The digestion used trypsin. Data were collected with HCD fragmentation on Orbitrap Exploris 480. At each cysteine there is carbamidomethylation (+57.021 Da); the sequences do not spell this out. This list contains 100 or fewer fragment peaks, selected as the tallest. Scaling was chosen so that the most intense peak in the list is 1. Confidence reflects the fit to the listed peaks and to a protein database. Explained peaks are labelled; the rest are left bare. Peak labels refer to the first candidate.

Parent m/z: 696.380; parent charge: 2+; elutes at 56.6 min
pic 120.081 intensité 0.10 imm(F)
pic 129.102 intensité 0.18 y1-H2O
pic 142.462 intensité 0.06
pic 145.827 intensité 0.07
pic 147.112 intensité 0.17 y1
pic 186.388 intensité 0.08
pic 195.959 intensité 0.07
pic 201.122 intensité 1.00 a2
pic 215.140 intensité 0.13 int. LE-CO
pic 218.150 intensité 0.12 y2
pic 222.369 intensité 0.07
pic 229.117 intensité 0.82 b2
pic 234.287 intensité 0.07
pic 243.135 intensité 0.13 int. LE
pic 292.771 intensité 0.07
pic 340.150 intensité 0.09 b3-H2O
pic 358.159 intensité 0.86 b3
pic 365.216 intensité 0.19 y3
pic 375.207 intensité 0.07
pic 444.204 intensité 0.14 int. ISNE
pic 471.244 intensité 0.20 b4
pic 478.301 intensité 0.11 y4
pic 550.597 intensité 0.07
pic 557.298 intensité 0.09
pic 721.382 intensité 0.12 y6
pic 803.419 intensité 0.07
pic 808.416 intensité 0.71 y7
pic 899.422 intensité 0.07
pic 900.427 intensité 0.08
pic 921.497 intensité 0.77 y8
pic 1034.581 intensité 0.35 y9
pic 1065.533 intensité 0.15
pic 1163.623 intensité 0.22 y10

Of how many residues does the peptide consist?
12 amino acid residues.

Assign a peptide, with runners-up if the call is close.
1) DLEIISNELFAK, 90%

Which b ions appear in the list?
b2, b3 and b4.

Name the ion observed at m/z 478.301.
m/z 478.301 is y4: the last 4 residues (LFAK), charge 1+.

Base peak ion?
m/z 201.122 represents a2, namely the first 2 residues (DL), charge 1+, minus CO.